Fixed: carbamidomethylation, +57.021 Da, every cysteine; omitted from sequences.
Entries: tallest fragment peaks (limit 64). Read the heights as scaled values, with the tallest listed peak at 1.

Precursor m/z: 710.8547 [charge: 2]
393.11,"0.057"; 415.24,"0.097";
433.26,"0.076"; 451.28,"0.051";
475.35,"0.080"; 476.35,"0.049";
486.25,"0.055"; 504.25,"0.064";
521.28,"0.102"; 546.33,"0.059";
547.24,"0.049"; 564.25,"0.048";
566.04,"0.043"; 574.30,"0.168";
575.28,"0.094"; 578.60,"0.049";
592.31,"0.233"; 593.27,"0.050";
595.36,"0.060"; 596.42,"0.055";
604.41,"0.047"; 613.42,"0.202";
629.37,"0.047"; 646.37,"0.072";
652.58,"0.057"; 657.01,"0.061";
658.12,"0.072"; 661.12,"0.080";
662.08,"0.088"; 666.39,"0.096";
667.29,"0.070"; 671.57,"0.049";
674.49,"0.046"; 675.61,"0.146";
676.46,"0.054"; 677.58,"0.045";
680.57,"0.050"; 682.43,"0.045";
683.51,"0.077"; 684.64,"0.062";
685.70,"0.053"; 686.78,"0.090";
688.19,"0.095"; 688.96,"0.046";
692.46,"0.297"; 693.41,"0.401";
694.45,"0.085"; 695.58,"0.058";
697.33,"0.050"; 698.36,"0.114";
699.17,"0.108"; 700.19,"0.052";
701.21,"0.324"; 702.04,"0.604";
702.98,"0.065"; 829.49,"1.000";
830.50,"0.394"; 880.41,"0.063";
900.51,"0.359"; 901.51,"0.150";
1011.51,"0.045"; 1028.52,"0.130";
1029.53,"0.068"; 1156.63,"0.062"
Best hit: YTGAQAPGAEGGITK (prob. 0.99)
PTMs: none; Elemental formula: C61H97N17O22; Monoisotopic mass: 1419.6994 Da; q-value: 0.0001; Neutral mass: 1419.695 Da
Fragment matches:
393.11,"0.057" [unknown]; 415.24,"0.097" [y9^2];
433.26,"0.076" [unknown]; 451.28,"0.051" [unknown];
475.35,"0.080" [y5]; 476.35,"0.049" [unknown];
486.25,"0.055" [unknown]; 504.25,"0.064" [b5-NH3];
521.28,"0.102" [b5]; 546.33,"0.059" [unknown];
547.24,"0.049" [unknown]; 564.25,"0.048" [a6];
566.04,"0.043" [unknown]; 574.30,"0.168" [b6-H2O];
575.28,"0.094" [unknown]; 578.60,"0.049" [unknown];
592.31,"0.233" [b6]; 593.27,"0.050" [b6 13C];
595.36,"0.060" [unknown]; 596.42,"0.055" [unknown];
604.41,"0.047" [y6]; 613.42,"0.202" [unknown];
629.37,"0.047" [y14^2]; 646.37,"0.072" [unknown];
652.58,"0.057" [unknown]; 657.01,"0.061" [unknown];
658.12,"0.072" [unknown]; 661.12,"0.080" [unknown];
662.08,"0.088" [unknown]; 666.39,"0.096" [unknown];
667.29,"0.070" [unknown]; 671.57,"0.049" [unknown];
674.49,"0.046" [unknown]; 675.61,"0.146" [unknown];
676.46,"0.054" [unknown]; 677.58,"0.045" [unknown];
680.57,"0.050" [unknown]; 682.43,"0.045" [unknown];
683.51,"0.077" [unknown]; 684.64,"0.062" [unknown];
685.70,"0.053" [unknown]; 686.78,"0.090" [unknown];
688.19,"0.095" [unknown]; 688.96,"0.046" [unknown];
692.46,"0.297" [unknown]; 693.41,"0.401" [unknown];
694.45,"0.085" [unknown]; 695.58,"0.058" [unknown];
697.33,"0.050" [unknown]; 698.36,"0.114" [unknown];
699.17,"0.108" [unknown]; 700.19,"0.052" [unknown];
701.21,"0.324" [unknown]; 702.04,"0.604" [p-H2O^2];
702.98,"0.065" [unknown]; 829.49,"1.000" [y9];
830.50,"0.394" [y9 13C]; 880.41,"0.063" [unknown];
900.51,"0.359" [y10]; 901.51,"0.150" [y10 13C];
1011.51,"0.045" [y11-NH3]; 1028.52,"0.130" [y11];
1029.53,"0.068" [y11 13C]; 1156.63,"0.062" [unknown]

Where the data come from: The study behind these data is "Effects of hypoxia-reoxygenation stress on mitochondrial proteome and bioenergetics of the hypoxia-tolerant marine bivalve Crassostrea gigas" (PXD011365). Organism: Magallana gigas. Sample details: material: gill mitochondria; extract: phosphoprotein-enriched mitochondrial proteins. Protein digestion was performed with trypsin. Fragments were measured at unit resolution, so match them within 0.5 m/z.